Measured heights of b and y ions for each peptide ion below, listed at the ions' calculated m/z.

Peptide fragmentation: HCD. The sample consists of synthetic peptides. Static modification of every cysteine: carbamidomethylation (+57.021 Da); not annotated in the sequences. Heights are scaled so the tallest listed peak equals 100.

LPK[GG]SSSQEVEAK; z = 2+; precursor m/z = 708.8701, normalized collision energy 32
<peaks>
147.113 [12%] [y1]
211.144 [2%] [b2]
218.150 [13%] [y2]
347.193 [6%] [y3]
446.261 [5%] [y4]
453.282 [16%] [b3]
486.243 [3%] [b8^2]
535.777 [3%] [b9^2]
540.314 [2%] [b4]
575.304 [3%] [y5]
600.299 [2%] [b10^2]
603.802 [7%] [y10^2]
627.346 [3%] [b5]
652.328 [100%] [y11^2]
703.362 [2%] [y6]
790.394 [4%] [y7]
842.437 [2%] [b7]
877.426 [7%] [y8]
964.458 [24%] [y9]
971.479 [5%] [b8]
1070.548 [4%] [b9]
1199.590 [4%] [b10]
1206.596 [11%] [y10]
1270.627 [2%] [b11]
1303.649 [3%] [y11]
</peaks>

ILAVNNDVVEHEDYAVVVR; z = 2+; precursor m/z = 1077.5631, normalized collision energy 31
<peaks>
175.119 [29%] [y1]
227.175 [60%] [b2]
298.213 [75%] [b3]
373.256 [22%] [y3]
472.324 [8%] [y4]
543.361 [8%] [y5]
544.280 [5%] [y9^2]
658.336 [8%] [y11^2]
740.394 [17%] [b7]
765.383 [7%] [y13^2]
821.452 [30%] [y7]
879.426 [54%] [y15^2]
928.961 [35%] [y16^2]
950.494 [34%] [y8]
964.479 [58%] [y17^2]
1021.021 [20%] [y18^2]
1087.553 [89%] [y9]
1216.596 [100%] [y10]
1315.664 [86%] [y11]
1414.733 [27%] [y12]
1529.759 [16%] [y13]
1643.802 [8%] [y14]
1757.845 [24%] [y15]
</peaks>

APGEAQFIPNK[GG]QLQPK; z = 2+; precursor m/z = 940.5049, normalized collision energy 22
<peaks>
244.166 [14%] [y2]
355.161 [10%] [b4]
372.224 [4%] [y3]
426.198 [6%] [b5]
554.257 [9%] [b6]
701.325 [17%] [b7]
763.428 [6%] [y12^2]
814.409 [63%] [b8]
827.949 [3%] [y13^2]
856.460 [14%] [y14^2]
904.986 [12%] [y15^2]
1066.600 [100%] [y8]
1179.684 [16%] [y9]
1326.753 [15%] [y10]
1454.811 [7%] [y11]
1525.849 [4%] [y12]
1636.844 [8%] [b14]
</peaks>

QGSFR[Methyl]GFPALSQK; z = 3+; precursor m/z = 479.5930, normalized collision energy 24
<peaks>
147.113 [6%] [y1]
186.087 [2%] [b2]
275.171 [3%] [y2]
322.192 [75%] [y6^2]
362.203 [11%] [y3]
397.701 [2%] [b7^2]
475.287 [22%] [y4]
509.296 [4%] [y9^2]
546.325 [24%] [y5]
582.830 [5%] [y10^2]
626.346 [18%] [y11^2]
643.377 [100%] [y6]
645.833 [2%] [b12^2]
654.857 [34%] [y12^2]
794.394 [3%] [b7]
847.467 [1%] [y8]
</peaks>

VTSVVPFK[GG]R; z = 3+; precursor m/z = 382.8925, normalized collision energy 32
<peaks>
175.119 [11%] [y1]
201.123 [11%] [b2]
288.155 [11%] [b3]
331.193 [34%] [y4^2]
380.727 [2%] [y5^2]
387.224 [5%] [b4]
417.257 [15%] [y2]
564.325 [23%] [y3]
661.378 [100%] [y4]
760.446 [13%] [y5]
859.515 [3%] [y6]
</peaks>

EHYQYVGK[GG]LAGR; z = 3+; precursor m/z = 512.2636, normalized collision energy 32
<peaks>
175.119 [11%] [y1]
232.140 [17%] [y2]
267.109 [25%] [b2]
303.178 [51%] [y3]
329.703 [17%] [y5^2]
358.214 [9%] [y6^2]
407.748 [4%] [y7^2]
416.262 [82%] [y4]
430.172 [13%] [b3]
558.231 [34%] [b4]
652.325 [2%] [b10^2]
658.399 [26%] [y5]
715.421 [100%] [y6]
721.294 [42%] [b5]
814.489 [11%] [y7]
820.362 [12%] [b6]
877.384 [7%] [b7]
977.553 [12%] [y8]
</peaks>

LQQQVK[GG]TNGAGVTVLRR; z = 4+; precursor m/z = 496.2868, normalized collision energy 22
<peaks>
175.119 [2%] [y1]
242.150 [42%] [b2]
370.208 [7%] [b3]
381.891 [5%] [y11^3]
400.759 [5%] [y7^2]
420.240 [11%] [b6^2]
436.277 [6%] [y8^2]
462.604 [44%] [y12^3]
464.788 [40%] [y9^2]
470.764 [4%] [b7^2]
495.627 [35%] [y13^3]
498.267 [18%] [b4]
521.809 [57%] [y10^2]
527.786 [3%] [b8^2]
538.313 [8%] [y14^3]
572.333 [100%] [y11^2]
580.999 [62%] [y15^3]
597.336 [25%] [b5]
623.685 [23%] [y16^3]
693.402 [23%] [y12^2]
742.936 [6%] [y13^2]
839.473 [3%] [b6]
</peaks>

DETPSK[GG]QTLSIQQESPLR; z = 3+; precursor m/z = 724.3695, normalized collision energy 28
<peaks>
175.119 [18%] [y1]
245.077 [78%] [b2]
346.124 [33%] [b3]
385.256 [16%] [y3]
472.288 [40%] [y4]
601.330 [34%] [y5]
729.389 [76%] [y6]
857.448 [85%] [y7]
864.966 [14%] [y14^2]
913.492 [100%] [y15^2]
964.016 [26%] [y16^2]
1057.564 [47%] [y9]
1271.695 [15%] [y11]
</peaks>

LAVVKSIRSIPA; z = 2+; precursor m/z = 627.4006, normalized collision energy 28
<peaks>
185.128 [32%] [b2]
187.108 [100%] [y2]
284.197 [54%] [b3]
300.192 [2%] [y3]
383.265 [17%] [b4]
434.292 [1%] [b8^2]
436.272 [9%] [y8^2]
477.808 [9%] [b9^2]
485.806 [21%] [y9^2]
511.360 [4%] [b5]
534.350 [79%] [b10^2]
535.340 [33%] [y10^2]
543.325 [6%] [y5]
570.859 [20%] [y11^2]
582.877 [7%] [b11^2]
598.392 [4%] [b6]
656.409 [9%] [y6]
743.441 [53%] [y7]
867.577 [2%] [b8]
871.536 [49%] [y8]
954.609 [4%] [b9]
970.604 [29%] [y9]
1067.693 [63%] [b10]
1069.673 [7%] [y10]
</peaks>

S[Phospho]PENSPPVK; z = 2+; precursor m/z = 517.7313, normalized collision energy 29
<peaks>
147.113 [25%] [y1]
246.181 [3%] [y2]
265.058 [5%] [b2]
343.234 [8%] [y3]
394.101 [6%] [b3]
434.232 [100%] [y8^2]
440.287 [44%] [y4]
527.319 [22%] [y5]
595.176 [2%] [b5]
641.362 [96%] [y6]
770.404 [33%] [y7]
867.457 [14%] [y8]
</peaks>

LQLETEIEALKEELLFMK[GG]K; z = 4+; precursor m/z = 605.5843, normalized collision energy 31
<peaks>
147.113 [5%] [y1]
242.150 [55%] [b2]
260.649 [2%] [y3^2]
334.183 [16%] [y4^2]
355.234 [9%] [b3]
389.251 [26%] [y2]
390.725 [6%] [y5^2]
484.277 [8%] [b4]
520.291 [53%] [y3]
585.324 [4%] [b5]
640.358 [8%] [y9^2]
667.360 [100%] [y4]
696.900 [7%] [y10^2]
699.380 [11%] [b12^2]
714.367 [18%] [b6]
732.418 [22%] [y11^2]
763.901 [24%] [b13^2]
769.415 [2%] [y18^3]
780.444 [21%] [y5]
796.939 [39%] [y12^2]
820.443 [7%] [b14^2]
827.451 [6%] [b7]
853.482 [18%] [y13^2]
893.528 [4%] [y6]
918.003 [7%] [y14^2]
956.494 [4%] [b8]
968.527 [30%] [y15^2]
1022.570 [3%] [y7]
1027.531 [8%] [b9]
1033.048 [14%] [y16^2]
1140.615 [6%] [b10]
1151.613 [5%] [y8]
1526.795 [4%] [b13]
</peaks>

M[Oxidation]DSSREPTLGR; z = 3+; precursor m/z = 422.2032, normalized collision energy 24
<peaks>
173.116 [1%] [y3^2]
175.119 [2%] [y1]
232.140 [13%] [y2]
263.070 [13%] [b2]
272.166 [11%] [y5^2]
345.224 [25%] [y3]
350.102 [1%] [b3]
361.642 [5%] [b6^2]
410.169 [2%] [b7^2]
414.738 [4%] [y7^2]
446.272 [13%] [y4]
458.254 [33%] [y8^2]
460.693 [1%] [b8^2]
501.770 [100%] [y9^2]
543.325 [18%] [y5]
559.283 [78%] [y10^2]
672.367 [2%] [y6]
722.277 [3%] [b6]
</peaks>

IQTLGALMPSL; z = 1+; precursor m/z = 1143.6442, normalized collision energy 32
<peaks>
219.134 [10%] [y2]
242.150 [94%] [b2]
316.187 [100%] [y3]
343.198 [89%] [b3]
447.227 [33%] [y4]
456.282 [55%] [b4]
584.340 [67%] [b6]
697.424 [34%] [b7]
</peaks>